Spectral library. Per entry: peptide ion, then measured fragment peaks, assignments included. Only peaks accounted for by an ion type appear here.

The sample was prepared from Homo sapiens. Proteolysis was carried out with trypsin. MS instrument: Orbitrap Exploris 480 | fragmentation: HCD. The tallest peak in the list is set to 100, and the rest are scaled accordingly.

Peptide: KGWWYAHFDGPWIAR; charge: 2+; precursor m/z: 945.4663
159.092 = 14 Imm-W
175.119 = 21 y1
246.157 = 10 y2
320.125 = 22 internal-FDG
372.205 = 16 b3
373.166 = 6 internal-WW
430.188 = 7 internal-GWW
530.290 = 10 a4
558.284 = 15 b4
585.293 = 6 y10++
693.356 = 9 a5
699.396 = 100 y6
721.347 = 15 b5
759.871 = 12 y12++
766.355 = 6 b12++
792.382 = 18 b6
814.421 = 23 y7
852.908 = 9 y13++
853.407 = 11 y13++ isotope
881.417 = 14 y14++
881.921 = 17 y14++ isotope
901.448 = 13 a7
929.442 = 32 b7
936.467 = 12 prec-H2O++
936.962 = 22 prec-H2O++ isotope
961.491 = 39 y8
1076.509 = 10 b8
1098.551 = 56 y9
1169.586 = 57 y10
1191.538 = 36 b9
1332.650 = 44 y11
1518.735 = 19 y12
Posterior probability: 0.99